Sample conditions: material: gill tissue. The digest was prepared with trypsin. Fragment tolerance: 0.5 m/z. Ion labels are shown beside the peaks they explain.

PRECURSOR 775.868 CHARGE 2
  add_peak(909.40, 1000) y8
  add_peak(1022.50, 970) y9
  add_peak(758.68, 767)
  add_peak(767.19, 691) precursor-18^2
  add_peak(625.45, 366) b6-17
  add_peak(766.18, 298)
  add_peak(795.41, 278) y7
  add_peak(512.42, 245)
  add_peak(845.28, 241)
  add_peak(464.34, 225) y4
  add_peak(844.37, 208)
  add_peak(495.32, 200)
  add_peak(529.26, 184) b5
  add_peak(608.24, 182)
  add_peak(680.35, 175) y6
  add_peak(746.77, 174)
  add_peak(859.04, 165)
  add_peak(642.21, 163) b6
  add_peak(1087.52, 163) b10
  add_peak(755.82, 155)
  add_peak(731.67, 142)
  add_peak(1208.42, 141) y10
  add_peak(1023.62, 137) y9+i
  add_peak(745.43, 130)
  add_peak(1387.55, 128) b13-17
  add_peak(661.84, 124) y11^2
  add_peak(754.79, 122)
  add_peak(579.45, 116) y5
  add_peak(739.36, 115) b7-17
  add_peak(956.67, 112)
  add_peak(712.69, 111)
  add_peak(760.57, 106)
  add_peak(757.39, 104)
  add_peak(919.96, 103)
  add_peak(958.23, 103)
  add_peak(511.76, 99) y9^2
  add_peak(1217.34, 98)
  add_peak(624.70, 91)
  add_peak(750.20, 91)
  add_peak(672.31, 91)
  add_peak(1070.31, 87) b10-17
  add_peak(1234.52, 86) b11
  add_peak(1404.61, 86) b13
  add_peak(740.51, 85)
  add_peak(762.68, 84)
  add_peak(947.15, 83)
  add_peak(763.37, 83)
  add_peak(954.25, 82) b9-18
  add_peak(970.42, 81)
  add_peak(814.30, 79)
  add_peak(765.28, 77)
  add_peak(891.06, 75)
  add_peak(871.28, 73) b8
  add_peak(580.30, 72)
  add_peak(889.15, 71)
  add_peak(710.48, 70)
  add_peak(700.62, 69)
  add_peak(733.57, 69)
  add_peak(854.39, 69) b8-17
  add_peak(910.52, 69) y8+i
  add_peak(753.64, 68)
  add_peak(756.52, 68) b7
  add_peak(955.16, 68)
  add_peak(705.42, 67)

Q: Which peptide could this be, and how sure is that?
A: GGNNWLNDTDFGLK
Probability correct: 99%

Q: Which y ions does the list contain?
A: y4, y5, y6, y7, y8, y9, y10 and y11.

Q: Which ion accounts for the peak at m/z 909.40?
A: The signal at m/z 909.40 is annotated y8: the last 8 residues (NDTDFGLK), charge 1+.